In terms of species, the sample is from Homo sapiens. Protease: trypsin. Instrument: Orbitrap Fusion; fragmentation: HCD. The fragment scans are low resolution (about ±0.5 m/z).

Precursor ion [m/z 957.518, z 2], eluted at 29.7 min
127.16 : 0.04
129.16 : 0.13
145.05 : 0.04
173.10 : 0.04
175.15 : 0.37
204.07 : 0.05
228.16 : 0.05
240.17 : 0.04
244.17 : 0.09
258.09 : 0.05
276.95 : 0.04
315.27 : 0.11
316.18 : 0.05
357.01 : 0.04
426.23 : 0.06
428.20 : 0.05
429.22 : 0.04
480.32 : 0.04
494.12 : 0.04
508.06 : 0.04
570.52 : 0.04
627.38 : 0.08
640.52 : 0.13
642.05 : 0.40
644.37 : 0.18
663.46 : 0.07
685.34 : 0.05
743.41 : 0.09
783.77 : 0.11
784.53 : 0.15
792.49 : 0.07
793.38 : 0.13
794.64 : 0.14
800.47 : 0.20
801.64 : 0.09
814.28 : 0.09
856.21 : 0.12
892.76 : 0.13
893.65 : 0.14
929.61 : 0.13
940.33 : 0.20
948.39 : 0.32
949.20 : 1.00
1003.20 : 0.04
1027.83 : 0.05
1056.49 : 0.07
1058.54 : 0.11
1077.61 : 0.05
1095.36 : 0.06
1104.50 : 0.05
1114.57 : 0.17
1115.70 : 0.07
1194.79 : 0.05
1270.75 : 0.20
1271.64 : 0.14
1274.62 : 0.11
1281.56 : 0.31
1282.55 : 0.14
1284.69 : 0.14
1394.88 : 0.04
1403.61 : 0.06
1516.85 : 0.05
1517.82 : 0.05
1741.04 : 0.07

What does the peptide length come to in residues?
Residues: 17.

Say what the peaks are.
175.15 y1 +R
644.37 y6
743.41 y7 +V
800.47 y8 +G
929.61 y9 +E
1058.54 y10 +E
1274.62 y12 +SE
1403.61 y13 +E
1516.85 y14 +L
893.65 y16++ +IR
640.52 b5
1114.57 b9
1270.75 b11 +GV
627.38 y6-NH3
948.39 precursor-H2O++
801.64 y8 isotope
1115.70 b9 isotope
1271.64 b11 isotope
1517.82 y14 isotope

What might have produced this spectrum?
KIRLESEEEGVPSTAIR (99%)

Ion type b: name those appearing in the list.
b5, b9 and b11.

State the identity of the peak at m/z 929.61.
The peak at m/z 929.61 is y9: the last 9 residues (EGVPSTAIR), charge 1+.